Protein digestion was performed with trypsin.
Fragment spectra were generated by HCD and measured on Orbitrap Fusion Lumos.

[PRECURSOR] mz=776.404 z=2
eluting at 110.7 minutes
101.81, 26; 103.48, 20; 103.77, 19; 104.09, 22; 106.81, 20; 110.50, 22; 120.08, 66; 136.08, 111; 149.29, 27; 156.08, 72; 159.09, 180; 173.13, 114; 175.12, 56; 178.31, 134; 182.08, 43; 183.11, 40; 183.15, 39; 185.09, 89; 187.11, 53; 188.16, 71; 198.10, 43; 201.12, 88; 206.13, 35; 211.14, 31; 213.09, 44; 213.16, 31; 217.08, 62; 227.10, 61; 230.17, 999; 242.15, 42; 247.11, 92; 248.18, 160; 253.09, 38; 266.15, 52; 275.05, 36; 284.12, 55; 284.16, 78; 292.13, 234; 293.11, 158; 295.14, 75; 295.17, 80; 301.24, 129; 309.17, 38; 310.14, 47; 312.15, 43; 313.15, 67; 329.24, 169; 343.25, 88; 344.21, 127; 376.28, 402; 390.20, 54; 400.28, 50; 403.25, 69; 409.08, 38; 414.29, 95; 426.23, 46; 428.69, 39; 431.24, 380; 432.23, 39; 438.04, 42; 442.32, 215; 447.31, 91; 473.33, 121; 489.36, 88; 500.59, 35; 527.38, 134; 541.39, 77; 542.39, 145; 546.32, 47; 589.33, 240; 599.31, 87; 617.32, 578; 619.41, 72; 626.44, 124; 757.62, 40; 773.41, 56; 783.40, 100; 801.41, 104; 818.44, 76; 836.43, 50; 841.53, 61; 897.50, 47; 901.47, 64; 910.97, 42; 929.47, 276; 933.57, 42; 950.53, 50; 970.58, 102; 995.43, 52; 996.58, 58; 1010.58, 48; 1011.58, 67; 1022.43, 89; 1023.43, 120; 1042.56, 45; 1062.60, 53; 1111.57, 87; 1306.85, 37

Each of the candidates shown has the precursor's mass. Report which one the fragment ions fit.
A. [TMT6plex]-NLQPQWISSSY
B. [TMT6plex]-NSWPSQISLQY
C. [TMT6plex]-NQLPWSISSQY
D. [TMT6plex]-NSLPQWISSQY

Answer: B, [TMT6plex]-NSWPSQISLQY. Matches among the b and y ions: 2 for A, 8 for B, 3 for C and 4 for D.

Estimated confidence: near certain, 99%
Interpreted peaks: {"Y immonium": 136.08, "W immonium": 159.09, "y1": 182.08, "cleaved tag": 230.17, "y2-H2O": 292.13, "y2-NH3": 293.11, "int(PSQ-H2O)": 295.14, "y2": 310.14, "int(PSQ)": 313.15, "b1": 344.21, "a2": 403.25, "int(PSQI)": 426.23, "b2": 431.24, "a3": 589.33, "b3-H2O": 599.31, "b3": 617.32, "a5": 773.41, "b5-H2O": 783.40, "b5": 801.41, "a6": 901.47, "b6": 929.47, "b7": 1042.56, "b8-H2O": 1111.57}